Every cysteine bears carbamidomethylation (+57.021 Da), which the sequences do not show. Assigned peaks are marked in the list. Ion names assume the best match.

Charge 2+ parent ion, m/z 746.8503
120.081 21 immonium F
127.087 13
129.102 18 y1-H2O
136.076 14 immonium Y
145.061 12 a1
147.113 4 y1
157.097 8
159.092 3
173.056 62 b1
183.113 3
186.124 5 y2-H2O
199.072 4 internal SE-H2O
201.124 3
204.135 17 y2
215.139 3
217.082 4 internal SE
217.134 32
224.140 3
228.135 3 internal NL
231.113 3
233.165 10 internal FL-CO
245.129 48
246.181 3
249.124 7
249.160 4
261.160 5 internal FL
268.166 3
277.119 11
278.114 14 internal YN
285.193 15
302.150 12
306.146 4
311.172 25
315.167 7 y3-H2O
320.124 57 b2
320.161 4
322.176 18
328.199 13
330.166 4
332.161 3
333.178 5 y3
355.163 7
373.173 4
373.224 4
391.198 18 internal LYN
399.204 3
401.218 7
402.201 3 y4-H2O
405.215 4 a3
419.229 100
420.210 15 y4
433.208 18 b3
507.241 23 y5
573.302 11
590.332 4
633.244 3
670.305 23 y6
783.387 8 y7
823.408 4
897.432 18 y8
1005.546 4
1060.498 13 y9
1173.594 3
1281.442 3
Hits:
* (+43.01)-EFLYNLYSSEGK (prob. 99%)
PTMs: carbamylation on the N-terminus; Elemental formula: C68H97N15O23; Monoisotopic mass: 1491.6882 Da; Precursor error: -1.4 ppm; Matched intensity: 50%; Bond coverage: 11 of 11; From protein: ATP-dependent 6-phosphofructokinase, liver type (PFKL, P17858); Organism: Homo sapiens; Precursor neutral mass: 1491.686 Da; Order taken from the database: none

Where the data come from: Organism of origin: Homo sapiens. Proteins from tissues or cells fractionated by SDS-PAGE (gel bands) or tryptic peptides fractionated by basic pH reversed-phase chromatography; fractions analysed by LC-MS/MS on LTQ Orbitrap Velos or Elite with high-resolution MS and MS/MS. Sample conditions: clinical group: histologically normal; time: adult; material: monocytes; extract: basic reversed-phase peptide fractionation; method: basic reversed-phase fractionation, LTQ Orbitrap Elite; fraction: 26. Fragmentation was carried out by HCD.